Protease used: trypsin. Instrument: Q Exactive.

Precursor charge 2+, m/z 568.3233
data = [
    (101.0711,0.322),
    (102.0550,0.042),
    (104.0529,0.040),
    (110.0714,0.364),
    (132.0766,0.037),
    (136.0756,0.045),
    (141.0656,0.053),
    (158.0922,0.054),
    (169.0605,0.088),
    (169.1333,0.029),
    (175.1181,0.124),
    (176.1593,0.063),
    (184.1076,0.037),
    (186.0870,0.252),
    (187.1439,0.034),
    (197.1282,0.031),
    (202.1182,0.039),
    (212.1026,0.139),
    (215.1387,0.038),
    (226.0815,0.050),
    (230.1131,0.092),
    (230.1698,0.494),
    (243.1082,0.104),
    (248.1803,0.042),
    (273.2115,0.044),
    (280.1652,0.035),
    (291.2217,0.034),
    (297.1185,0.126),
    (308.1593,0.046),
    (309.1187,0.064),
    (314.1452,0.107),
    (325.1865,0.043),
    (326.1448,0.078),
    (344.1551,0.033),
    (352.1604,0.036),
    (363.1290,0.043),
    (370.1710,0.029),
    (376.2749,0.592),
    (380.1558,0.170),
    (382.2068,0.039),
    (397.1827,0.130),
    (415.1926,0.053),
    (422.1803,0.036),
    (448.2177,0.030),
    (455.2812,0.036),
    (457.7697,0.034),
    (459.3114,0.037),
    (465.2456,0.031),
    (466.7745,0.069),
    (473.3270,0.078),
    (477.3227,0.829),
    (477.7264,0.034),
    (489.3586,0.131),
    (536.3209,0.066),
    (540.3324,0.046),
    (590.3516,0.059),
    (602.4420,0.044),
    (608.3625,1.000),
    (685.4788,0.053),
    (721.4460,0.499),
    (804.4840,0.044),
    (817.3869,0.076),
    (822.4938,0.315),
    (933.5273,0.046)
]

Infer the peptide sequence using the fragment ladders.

Precursor (2+) at m/z 568.3233: neutral mass 1134.632 Da.

y ladder as read from the C-terminus, with water plus a proton (19.018) as the base:
y1 376.2749: +357.2571 = K(+229.16)
y2 477.3227: +101.0478 = T
y3 608.3625: +131.0398 = M
y4 721.4460: +113.0835 = L/I
y5 822.4938: +101.0478 = T
Last y ion to whole peptide (MH+): 313.15 = a gap of unknown composition

The b series is read from the N-terminus and starts from a proton (1.007):
b2 186.0870: +185.0797 = maybe A + N, or G + Q; order not shown
b3 314.1452: +128.0582 = Q
b4 415.1926: +101.0474 = T

These singly charged ions give only part of the sequence: <gap 185.0797>QTLMTK(tmt). Any L could be I.

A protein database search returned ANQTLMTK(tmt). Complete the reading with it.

185.0797 Da is AN, whose residues add up to 185.080.
Whole peptide: calculated 1134.627 Da, measured 1134.632.

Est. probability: 99%
Matched peaks: 101.0711 = Imm-Q | 104.0529 = Imm-M | 158.0922 = a2 | 169.0605 = b2-NH3 | 186.0870 = b2 | 187.1439 = internal TL-CO | 197.1282 = internal TL-H2O | 202.1182 = internal QT-CO | 212.1026 = internal QT-H2O | 215.1387 = internal TL | 230.1131 = internal QT | 230.1698 = whole tag | 243.1082 = internal NQ | 297.1185 = b3-NH3 | 314.1452 = b3 | 326.1448 = internal NQT-H2O | 344.1551 = internal NQT | 376.2749 = y1 | 397.1827 = b4-H2O | 415.1926 = b4 | 459.3114 = y2-H2O | 466.7745 = y6-H2O^2 | 477.3227 = y2 | 590.3516 = y3-H2O | 608.3625 = y3 | 721.4460 = y4 | 804.4840 = y5-H2O | 822.4938 = y5 | 933.5273 = y6-NH3